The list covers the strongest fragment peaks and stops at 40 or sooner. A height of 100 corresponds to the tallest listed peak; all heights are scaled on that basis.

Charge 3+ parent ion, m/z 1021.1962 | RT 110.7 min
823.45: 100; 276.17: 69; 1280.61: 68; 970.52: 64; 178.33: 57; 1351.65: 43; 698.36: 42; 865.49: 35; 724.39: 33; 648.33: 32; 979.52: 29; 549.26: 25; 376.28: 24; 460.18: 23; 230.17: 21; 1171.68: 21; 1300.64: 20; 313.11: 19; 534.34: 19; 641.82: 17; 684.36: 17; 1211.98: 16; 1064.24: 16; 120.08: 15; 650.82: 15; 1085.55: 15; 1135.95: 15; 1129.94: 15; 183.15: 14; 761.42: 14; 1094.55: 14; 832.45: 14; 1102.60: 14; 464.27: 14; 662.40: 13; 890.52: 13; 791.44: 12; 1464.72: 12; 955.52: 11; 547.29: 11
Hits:
* [TMT6plex]-FSPYVFN[Deamidated]GGTILAIAGEDFAIVASDTR, probability 98%
Calculated mass: 3060.5647 Da; Precursor error: +0.7 ppm; Share of listed intensity explained: 58%; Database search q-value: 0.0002; From protein: Proteasome subunit beta type-1 (PSMB1, P20618); Position in protein: 30-56; Measured neutral mass: 3060.567 Da
Annotation: 120.08 -> imm F | 230.17 -> intact tag | 276.17 -> y2 | 464.27 -> b2 | 549.26 -> y5 | 648.33 -> y6 | 724.39 -> b4 | 761.42 -> y7 | 823.45 -> b5 | 832.45 -> y8 | 970.52 -> b6 | 979.52 -> y9 | 1085.55 -> b7 | 1094.55 -> y10 | 1280.61 -> y12 | 1300.64 -> b10 | 1351.65 -> y13 | 1464.72 -> y14

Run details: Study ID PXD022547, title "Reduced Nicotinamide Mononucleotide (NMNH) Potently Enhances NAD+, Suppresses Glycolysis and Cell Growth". The analysed material came from Homo sapiens. The protease used was trypsin. For these measurements the instrument was Orbitrap Fusion Lumos and fragmentation was done by HCD.